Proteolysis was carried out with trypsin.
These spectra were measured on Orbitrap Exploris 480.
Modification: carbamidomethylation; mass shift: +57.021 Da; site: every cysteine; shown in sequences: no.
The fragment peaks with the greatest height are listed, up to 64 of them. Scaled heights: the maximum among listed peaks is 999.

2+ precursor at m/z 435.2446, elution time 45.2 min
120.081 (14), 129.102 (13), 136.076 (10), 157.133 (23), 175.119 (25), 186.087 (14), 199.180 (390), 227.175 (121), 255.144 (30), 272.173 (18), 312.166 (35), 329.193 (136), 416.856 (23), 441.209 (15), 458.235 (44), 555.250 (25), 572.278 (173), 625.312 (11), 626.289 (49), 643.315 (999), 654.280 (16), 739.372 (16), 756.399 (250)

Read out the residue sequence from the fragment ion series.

The precursor ion at m/z 435.2446 carries charge 2+, so its neutral mass is 868.475 Da.

The y series is read from the C-terminus and starts from water plus a proton (19.018):
y1 175.119: +156.101 = R
y2 272.173: +97.054 = P
y3 329.193: +57.020 = G
y4 458.235: +129.042 = E
y5 572.278: +114.043 = N
y6 643.315: +71.037 = A
y7 756.399: +113.084 = L/I
How far from the last y ion to MH+? 113.08 = L/I

The peptide comes out as LLANEGPR, calculated mass 868.477 Da. The ladders do not distinguish L from I.

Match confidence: almost certain, 99%
Peak labels: 643.315 y6; 199.180 a2; 756.399 y7; 572.278 y5; 329.193 y3; 227.175 b2; 626.289 y6-NH3; 458.235 y4; 312.166 y3-NH3; 255.144 y2-NH3; 175.119 y1; 555.250 y5-NH3; 272.173 y2; 739.372 y7-NH3; 441.209 y4-NH3; 186.087 int AN